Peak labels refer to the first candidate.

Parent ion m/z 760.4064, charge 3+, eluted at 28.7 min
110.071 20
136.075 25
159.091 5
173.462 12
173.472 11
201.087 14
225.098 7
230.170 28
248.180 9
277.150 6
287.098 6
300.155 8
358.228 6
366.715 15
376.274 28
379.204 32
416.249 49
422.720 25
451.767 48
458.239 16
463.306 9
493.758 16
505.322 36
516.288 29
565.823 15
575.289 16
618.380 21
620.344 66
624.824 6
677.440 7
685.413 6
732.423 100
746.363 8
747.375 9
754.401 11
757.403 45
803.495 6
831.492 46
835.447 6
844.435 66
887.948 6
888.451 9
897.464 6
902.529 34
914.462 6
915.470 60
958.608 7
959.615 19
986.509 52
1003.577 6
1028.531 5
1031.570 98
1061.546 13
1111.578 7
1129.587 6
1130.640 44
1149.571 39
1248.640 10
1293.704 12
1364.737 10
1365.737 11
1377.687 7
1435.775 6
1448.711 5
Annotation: 376.274 [y1 +K(tmt)], 505.322 [y2 +E], 620.344 [y3 +D], 757.403 [y4 +H], 379.204 [y4^2], 844.435 [y5 +S], 422.720 [y5^2], 915.470 [y6 +A], 458.239 [y6^2], 986.509 [y7 +A], 493.758 [y7^2], 1149.571 [y8 +Y], 575.289 [y8^2], 1248.640 [y9 +V], 624.824 [y9^2], 1377.687 [y10 +E], 1448.711 [y11 +A], 358.228 [b2 +(tmt)-AG], 618.380 [b4 +FL], 732.423 [b5 +N], 831.492 [b6 +V], 902.529 [b7 +A], 1031.570 [b8 +E], 1130.640 [b9 +V], 1293.704 [b10 +Y], 1364.737 [b11 +A], 1435.775 [b12 +A], 887.948 [b15^2 +SHD], 897.464 [y6-H2O], 803.495 [a6], 1003.577 [a8], 754.401 [prec-H2O^3], 201.087 [internal AE], 225.098 [internal SH], 300.155 [internal VAE], 110.071 [H immonium], 136.075 [Y immonium], 230.170 [tag ion], 888.451 [b15^2 isotope], 1365.737 [b11 isotope]
What it could be:
#1 (tmt)-AGFLNVAEVYAASHDEK(tmt) [99%]
PTMs: a TMT 6/10/11-plex tag on the N-terminus and a TMT 6/10/11-plex tag on K17; Theoretical neutral mass: 2278.1999 Da; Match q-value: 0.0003; Source protein: WD40 repeat-containing protein (CTHT_0054880, G0SBV0); Organism: Chaetomium thermophilum

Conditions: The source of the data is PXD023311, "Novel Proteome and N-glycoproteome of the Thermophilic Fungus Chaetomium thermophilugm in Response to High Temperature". The sample was prepared from Thermochaetoides thermophila. Sample conditions: strain: CGMCC 3.17990; material: mycelium; medium: CCM medium; time: 3 days growth; temperature: 30, 50 and 55 °C mixed in one TMT set; fraction: 1. Enzyme used for proteolysis: trypsin. Instrument: Q Exactive Plus, HCD.